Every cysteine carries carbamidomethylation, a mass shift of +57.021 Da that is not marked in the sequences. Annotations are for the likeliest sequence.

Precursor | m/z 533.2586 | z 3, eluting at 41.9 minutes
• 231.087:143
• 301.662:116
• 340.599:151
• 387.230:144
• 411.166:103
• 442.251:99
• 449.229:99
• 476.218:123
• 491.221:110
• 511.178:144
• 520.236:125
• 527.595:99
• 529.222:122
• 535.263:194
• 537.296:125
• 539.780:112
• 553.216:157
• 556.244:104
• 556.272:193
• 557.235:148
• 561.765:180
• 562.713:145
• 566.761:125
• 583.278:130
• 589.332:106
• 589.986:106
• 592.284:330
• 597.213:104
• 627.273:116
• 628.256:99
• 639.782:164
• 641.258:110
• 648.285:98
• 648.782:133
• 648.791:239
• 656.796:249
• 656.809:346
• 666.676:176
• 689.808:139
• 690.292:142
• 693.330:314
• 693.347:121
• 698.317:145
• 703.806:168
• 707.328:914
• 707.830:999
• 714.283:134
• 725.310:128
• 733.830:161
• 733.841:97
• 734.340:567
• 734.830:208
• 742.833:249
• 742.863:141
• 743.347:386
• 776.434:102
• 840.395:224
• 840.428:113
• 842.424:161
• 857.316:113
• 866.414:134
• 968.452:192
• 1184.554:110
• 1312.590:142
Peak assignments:
556.27 → y4
693.33 → y5 +H
840.40 → y6 +F
968.45 → y7 +Q
535.26 → y8^2 +T
592.28 → y9^2 +N
1312.59 → y10 +E
656.80 → y10^2
707.33 → y11^2 +T
742.83 → y12^2 +A
476.22 → y7-NH3^2
583.28 → y9-H2O^2
648.29 → y10-NH3^2
698.32 → y11-H2O^2
733.84 → y12-H2O^2
734.34 → y12-NH3^2
491.22 → internal NTQF
648.78 → y10-NH3^2+i
707.83 → y11^2+i
Shortlist:
1. IATENTQFHDFFK [0.99]
PTMs: none
Elemental formula: C74H104N18O22
Monoisotopic mass: 1596.7573 Da
Matched intensity: 46%
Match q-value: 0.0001
Precursor neutral mass: 1596.754 Da

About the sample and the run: Sample species: Candidatus Lokiarchaeum ossiferum. Protease used: trypsin. The measurements were made on timsTOF HT.